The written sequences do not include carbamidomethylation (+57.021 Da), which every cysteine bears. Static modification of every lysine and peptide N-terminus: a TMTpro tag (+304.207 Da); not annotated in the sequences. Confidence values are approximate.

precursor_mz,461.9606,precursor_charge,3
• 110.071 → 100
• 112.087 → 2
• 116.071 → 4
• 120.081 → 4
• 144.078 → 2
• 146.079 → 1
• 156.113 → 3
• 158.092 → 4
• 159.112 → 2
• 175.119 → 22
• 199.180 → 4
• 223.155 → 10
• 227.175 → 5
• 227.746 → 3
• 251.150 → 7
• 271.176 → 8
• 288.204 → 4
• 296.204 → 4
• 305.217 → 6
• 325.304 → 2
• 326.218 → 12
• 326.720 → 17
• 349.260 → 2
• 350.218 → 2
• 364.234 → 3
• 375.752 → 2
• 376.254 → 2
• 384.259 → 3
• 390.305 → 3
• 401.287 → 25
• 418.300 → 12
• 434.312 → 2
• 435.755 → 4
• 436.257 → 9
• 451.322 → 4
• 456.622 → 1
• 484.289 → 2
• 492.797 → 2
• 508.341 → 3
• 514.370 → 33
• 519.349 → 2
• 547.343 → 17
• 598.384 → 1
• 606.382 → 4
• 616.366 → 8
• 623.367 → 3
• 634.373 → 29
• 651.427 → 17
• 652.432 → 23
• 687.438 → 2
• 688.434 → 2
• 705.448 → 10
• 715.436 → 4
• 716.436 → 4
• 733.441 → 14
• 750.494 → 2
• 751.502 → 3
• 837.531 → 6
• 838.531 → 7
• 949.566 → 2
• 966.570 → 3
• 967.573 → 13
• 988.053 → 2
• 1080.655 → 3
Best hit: LESVHIILR
ID confidence: 0.99
Intensity explained: 74%; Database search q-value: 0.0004; Protein match: Exportin-7 (XPO7, Q9UIA9); Taxon: Homo sapiens; Neutral mass: 1382.860 Da
Interpreted peaks:
H immonium	110.071
R-NH3 immonium	112.087
y1-NH3+	158.092
y1+	175.119
II-CO internal	199.180
HI-CO internal	223.155
II internal	227.175
HI internal	251.150
y2-NH3+	271.176
y2+	288.204
cleaved tag	305.217
y5++	326.218
VHI internal	350.218
HII internal	364.234
y6++	375.752
y3-NH3+	384.259
a1+	390.305
y3+	401.287
b1+	418.300
b5++	435.755
y4+	514.370
a2+	519.349
b2+	547.343
a3+	606.382
b3-H2O+	616.366
b3+	634.373
y5+	651.427
a4+	705.448
b4-H2O+	715.436
b4+	733.441
y6+	750.494
y7+	837.531
y8+	966.570

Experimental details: Taxonomy: Homo sapiens. The sample: material: cells. Cleavage enzyme: trypsin. MS/MS fragmentation: HCD.